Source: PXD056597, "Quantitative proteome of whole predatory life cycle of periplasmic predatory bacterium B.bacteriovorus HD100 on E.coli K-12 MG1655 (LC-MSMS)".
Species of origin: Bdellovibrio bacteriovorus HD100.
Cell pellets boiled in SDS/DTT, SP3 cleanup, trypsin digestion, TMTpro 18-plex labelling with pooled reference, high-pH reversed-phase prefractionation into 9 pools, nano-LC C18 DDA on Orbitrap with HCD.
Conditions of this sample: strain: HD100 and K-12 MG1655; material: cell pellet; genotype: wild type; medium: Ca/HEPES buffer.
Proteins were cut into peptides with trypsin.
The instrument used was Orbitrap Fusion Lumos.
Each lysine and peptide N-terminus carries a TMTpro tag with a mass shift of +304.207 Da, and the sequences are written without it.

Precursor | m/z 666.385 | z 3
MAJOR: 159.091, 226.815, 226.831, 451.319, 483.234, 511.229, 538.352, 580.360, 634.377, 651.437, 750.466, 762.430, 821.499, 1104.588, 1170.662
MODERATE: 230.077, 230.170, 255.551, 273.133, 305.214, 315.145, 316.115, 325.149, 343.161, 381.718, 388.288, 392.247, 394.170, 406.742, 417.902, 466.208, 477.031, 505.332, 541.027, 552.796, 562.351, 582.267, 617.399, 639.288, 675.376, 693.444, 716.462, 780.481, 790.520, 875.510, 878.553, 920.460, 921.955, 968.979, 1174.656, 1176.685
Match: SLEQLNDLEISK
ID confidence: high
Lower-ranked matches: none in contention
Modified residues: only the fixed ones
Calculated monoisotopic mass: 1996.1338 Da
Bonds covered: 10 of 11
Fragment ions: 451.32 y1, 538.35 y2, 651.44 y3, 780.48 y4, 392.25 b1, 505.33 b2, 634.38 b3, 762.43 b4, 875.51 b5, 1104.59 b7, 343.16 LND internal, 305.21 cleaved tag